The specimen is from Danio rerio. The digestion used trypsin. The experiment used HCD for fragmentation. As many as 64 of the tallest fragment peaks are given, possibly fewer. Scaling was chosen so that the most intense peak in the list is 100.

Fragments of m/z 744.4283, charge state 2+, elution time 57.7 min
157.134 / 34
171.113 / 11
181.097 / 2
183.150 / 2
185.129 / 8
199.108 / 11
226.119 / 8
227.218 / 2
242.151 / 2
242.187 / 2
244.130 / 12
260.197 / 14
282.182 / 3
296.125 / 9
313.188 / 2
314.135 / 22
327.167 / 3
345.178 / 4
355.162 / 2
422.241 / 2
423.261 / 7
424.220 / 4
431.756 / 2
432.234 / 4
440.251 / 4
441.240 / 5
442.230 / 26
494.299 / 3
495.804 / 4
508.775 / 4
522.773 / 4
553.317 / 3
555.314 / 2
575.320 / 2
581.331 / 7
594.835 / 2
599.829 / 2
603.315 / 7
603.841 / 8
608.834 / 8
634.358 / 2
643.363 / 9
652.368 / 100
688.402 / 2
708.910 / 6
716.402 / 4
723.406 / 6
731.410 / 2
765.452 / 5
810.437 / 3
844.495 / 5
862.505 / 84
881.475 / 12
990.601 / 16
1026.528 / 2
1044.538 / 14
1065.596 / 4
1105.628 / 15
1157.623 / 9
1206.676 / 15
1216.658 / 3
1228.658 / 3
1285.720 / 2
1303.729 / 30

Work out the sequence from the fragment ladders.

Precursor neutral mass is 1486.842 Da (m/z 744.4283, charge state 2+).

y ladder from the C-terminus, baseline water + proton = 19.018:
y2 260.197: +241.179 = possibly K + L/I
y3 423.261: +163.064 = Y
y4 494.299: +71.038 = A
y5 581.331: +87.032 = S
y6 652.368: +71.037 = A
y7 765.452: +113.084 = L/I
y8 862.505: +97.053 = P
y9 990.601: +128.096 = K
y10 1105.628: +115.027 = D
y11 1206.676: +101.048 = T
y12 1303.729: +97.053 = P
From the final y ion to the whole peptide (MH+): 184.12 = possibly A + L/I

b series, reading in from the N-terminus, initial value a proton (1.007):
b2 185.129: +184.122 = possibly A + L/I
b3 282.182: +97.053 = P
b? 723.406: +441.224 = a gap of unknown composition
b? 1065.596: +342.190 = possibly R + W
b? 1228.658: +163.062 = Y
From: last b ion; to: whole peptide (MH+ - H2O); difference: 241.18 = possibly K + L/I

Reading, N- to C-terminus: [gap 184.122]PTDKPLASAY[gap 241.179] (unresolved stretches are given as masses). Any L could be I.

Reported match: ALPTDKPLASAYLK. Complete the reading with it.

184.122 = AL (calculated 184.121)
241.179 = LK (calculated 241.179)
Total: 1486.840 Da calculated, 1486.842 Da from the precursor.

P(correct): 0.99
Identified fragments:
157.134  a2
171.113  internal-PT-CO
181.097  internal-PT-H2O
185.129  b2
199.108  internal-PT
242.187  y2-H2O
244.130  internal-DK
260.197  y2
282.182  b3
296.125  internal-PTD-H2O
314.135  internal-PTD
327.167  internal-TDK-H2O
345.178  internal-TDK
423.261  y3
431.756  y8²⁺
440.251  internal-PLASA
442.230  internal-PTDK
494.299  y4
495.804  y9²⁺
553.317  y10²⁺
581.331  y5
594.835  y11-H2O²⁺
603.315  internal-PLASAY
603.841  y11²⁺
634.358  y6-H2O
643.363  y12-H2O²⁺
652.368  y6
708.910  y13²⁺
723.406  b7
765.452  y7
844.495  y8-H2O
862.505  y8
990.601  y9
1065.596  b11
1105.628  y10
1206.676  y11
1228.658  b12
1285.720  y12-H2O
1303.729  y12